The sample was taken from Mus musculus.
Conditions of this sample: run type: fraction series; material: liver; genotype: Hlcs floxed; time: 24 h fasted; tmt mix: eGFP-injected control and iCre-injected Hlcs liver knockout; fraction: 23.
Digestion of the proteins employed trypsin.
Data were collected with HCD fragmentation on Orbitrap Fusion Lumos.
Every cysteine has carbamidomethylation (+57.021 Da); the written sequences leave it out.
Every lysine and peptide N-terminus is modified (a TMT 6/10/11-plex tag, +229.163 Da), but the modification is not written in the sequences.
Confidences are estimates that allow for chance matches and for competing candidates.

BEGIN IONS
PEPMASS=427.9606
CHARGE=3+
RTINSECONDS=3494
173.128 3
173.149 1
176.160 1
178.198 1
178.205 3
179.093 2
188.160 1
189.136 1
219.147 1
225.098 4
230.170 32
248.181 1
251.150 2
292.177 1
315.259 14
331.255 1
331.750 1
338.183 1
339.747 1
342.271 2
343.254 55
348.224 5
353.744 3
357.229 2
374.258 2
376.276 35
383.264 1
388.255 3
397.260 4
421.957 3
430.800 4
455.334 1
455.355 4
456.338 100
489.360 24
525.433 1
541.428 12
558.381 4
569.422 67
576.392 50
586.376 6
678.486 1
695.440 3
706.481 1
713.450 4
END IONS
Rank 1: LLLHSLK
Confidence: fair
Runners-up: none
Assignments: b2 (456.338); b3 (569.422); b1 (343.254); y3 (576.392); y1 (376.276); whole tag (230.170); y2 (489.360); a1 (315.259); a3 (541.428); y4-H2O^2 (348.224); y4 (713.450); HS internal (225.098); y3-H2O (558.381); b5^2 (397.260); b5-H2O^2 (388.255); b4^2 (353.744); y4-H2O (695.440); precursor-H2O^3 (421.957); y4^2 (357.229); LH internal (251.150); LHS internal (338.183); b4 (706.481); a4 (678.486)